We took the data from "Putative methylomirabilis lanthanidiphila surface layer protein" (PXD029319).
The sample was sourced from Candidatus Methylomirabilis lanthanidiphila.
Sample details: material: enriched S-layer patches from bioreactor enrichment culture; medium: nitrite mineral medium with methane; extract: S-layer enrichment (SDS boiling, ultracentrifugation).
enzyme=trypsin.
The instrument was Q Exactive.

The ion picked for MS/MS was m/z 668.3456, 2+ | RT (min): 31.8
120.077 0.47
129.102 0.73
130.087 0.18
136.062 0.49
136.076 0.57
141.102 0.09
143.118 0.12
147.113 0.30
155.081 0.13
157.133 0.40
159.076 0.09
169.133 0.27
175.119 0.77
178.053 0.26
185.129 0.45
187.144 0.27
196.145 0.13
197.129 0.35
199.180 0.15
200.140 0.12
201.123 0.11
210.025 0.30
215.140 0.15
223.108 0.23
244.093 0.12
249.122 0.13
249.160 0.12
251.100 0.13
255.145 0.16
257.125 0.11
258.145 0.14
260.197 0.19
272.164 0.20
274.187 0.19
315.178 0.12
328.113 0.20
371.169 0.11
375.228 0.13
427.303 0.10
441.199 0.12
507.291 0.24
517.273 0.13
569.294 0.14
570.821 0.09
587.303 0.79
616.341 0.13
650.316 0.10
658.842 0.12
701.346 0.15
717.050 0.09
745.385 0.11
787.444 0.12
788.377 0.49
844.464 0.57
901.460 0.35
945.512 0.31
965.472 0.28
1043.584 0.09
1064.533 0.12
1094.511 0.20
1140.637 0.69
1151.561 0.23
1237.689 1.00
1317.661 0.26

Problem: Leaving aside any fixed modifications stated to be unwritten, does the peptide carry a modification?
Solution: No, nothing to report.

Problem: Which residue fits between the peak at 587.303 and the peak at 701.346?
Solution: Measured gap 114.043 versus residue mass 114.043: a match to asparagine (N).

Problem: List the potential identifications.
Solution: IASYISNPDDIK, probability 0.99

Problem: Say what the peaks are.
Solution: y1-H2O 129.102 | y1-NH3 130.087 | imm Y 136.076 | y1 147.113 | a2 157.133 | b2 185.129 | y2 260.197 | b3 272.164 | internal PDD 328.113 | y3 375.228 | internal PDDI 441.199 | y5-H2O 569.294 | y5 587.303 | y6 701.346 | y7 788.377 | y8 901.460 | y9 1064.533 | y10 1151.561